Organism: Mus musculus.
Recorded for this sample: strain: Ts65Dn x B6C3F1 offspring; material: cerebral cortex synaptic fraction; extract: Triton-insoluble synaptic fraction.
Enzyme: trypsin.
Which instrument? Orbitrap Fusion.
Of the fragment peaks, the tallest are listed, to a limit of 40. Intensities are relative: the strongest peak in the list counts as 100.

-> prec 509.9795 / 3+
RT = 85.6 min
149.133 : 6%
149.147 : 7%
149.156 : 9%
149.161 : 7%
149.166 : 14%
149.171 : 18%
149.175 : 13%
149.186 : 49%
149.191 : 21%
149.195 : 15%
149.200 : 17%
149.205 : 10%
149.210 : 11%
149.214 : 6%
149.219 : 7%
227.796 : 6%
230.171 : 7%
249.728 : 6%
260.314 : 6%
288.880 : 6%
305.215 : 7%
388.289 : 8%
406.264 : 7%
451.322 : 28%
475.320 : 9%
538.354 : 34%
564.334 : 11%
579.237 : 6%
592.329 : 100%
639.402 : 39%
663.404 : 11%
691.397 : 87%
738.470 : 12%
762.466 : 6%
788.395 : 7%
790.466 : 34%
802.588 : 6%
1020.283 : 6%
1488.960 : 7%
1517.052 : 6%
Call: [TMTpro]-TGEVVVTSK[TMTpro] (99%)
Mods: a TMTpro tag on the N-terminus and a TMTpro tag on K9 | Mass error: +0.1 ppm | Intensity explained: 56% | Bond coverage: 7 of 8 | Species: Mus musculus
Assigned peaks: tag ion (305.215) | b1 (406.264) | y1 (451.322) | y2 (538.354) | a3 (564.334) | b3 (592.329) | y3 (639.402) | a4 (663.404) | b4 (691.397) | y4 (738.470) | a5 (762.466) | b5 (790.466)